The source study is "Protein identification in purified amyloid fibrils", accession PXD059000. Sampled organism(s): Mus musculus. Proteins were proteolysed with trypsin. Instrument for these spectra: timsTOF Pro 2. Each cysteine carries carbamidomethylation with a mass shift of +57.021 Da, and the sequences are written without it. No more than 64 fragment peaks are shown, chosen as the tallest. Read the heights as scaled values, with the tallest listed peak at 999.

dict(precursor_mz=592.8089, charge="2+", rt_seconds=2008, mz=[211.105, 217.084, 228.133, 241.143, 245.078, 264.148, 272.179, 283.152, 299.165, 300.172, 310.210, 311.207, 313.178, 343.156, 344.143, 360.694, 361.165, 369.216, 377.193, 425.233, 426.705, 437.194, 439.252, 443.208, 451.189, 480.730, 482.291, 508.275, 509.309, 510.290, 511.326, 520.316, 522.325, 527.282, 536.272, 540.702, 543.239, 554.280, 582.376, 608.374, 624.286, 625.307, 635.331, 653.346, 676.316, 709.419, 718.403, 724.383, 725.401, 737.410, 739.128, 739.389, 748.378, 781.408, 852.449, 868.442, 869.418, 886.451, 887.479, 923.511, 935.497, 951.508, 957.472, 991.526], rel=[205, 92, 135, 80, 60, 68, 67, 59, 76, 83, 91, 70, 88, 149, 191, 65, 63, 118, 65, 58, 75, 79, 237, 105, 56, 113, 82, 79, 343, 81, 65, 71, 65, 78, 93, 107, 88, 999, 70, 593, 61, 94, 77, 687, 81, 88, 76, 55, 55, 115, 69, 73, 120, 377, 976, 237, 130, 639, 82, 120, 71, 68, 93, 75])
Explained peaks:
676.316 → y6
886.451 → y8
957.472 → y9
228.133 → b2
509.309 → b5
608.374 → b6
737.410 → b7
852.449 → b8
951.508 → b9
217.084 → y2-NH3
868.442 → y8-H2O
869.418 → y8-NH3
211.105 → b2-NH3
709.419 → a7
923.511 → a9
310.210 → internal-PLV
344.143 → internal-VED
439.252 → internal-PLVE
554.280 → internal-PLVED
653.346 → internal-PLVEDV
Top hit: NLAPLVEDVQS
Reliability: very high
PTMs: none
Elemental formula: C51H85N13O19
Matched intensity: 62%
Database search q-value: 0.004
Organism: Mus musculus
Order taken from the database: N1-L2, P4-L5, Q10-S11